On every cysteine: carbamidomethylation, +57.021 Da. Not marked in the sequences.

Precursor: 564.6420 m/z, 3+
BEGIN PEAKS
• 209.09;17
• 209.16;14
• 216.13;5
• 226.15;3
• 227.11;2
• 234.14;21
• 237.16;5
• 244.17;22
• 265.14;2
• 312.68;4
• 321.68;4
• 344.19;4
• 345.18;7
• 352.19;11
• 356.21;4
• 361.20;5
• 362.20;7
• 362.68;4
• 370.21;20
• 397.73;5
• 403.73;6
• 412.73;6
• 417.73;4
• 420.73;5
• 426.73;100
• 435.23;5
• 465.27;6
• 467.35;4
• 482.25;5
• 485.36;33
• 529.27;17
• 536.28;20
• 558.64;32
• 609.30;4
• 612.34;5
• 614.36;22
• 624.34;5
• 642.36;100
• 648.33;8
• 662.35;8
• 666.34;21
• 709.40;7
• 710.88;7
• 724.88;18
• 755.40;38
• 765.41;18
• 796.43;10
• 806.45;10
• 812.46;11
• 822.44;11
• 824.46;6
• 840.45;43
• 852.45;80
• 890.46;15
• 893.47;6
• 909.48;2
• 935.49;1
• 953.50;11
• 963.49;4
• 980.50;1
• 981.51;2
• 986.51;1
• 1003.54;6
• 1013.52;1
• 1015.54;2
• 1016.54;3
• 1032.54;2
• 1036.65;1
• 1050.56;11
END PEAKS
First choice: SRTPSLPTPPT(+27.99)REPK
Conf.: speculative
Other contenders: none in contention
Precursor neutral mass: 1690.904 Da
Annotation:
  244.17 y2
  755.40 y6
  852.45 y7
  426.73 y7++
  953.50 y8
  1050.56 y9
  529.27 b5
  265.14 b5++
  642.36 b6
  321.68 b6++
  370.21 b7++
  840.45 b8
  420.73 b8++
  724.88 b13++
  226.15 y2-H2O
  417.73 y7-H2O++
  935.49 y8-H2O
  1032.54 y9-H2O
  227.11 b2-NH3
  624.34 b6-H2O
  312.68 b6-H2O++
  361.20 b7-H2O++
  822.44 b8-H2O
  1016.54 b10-H2O
  614.36 a6
  812.46 a8
  558.64 prec-H2O+++
  609.30 int. PPT(+27.99)RE

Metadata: Sample: Homo sapiens. Sample conditions: material: recombinant tau protein; treatment: GSK3β in vitro phosphorylation; tau isoform: 2N4R. Enzyme: trypsin. MS/MS on Orbitrap Exploris 480, fragmentation by HCD.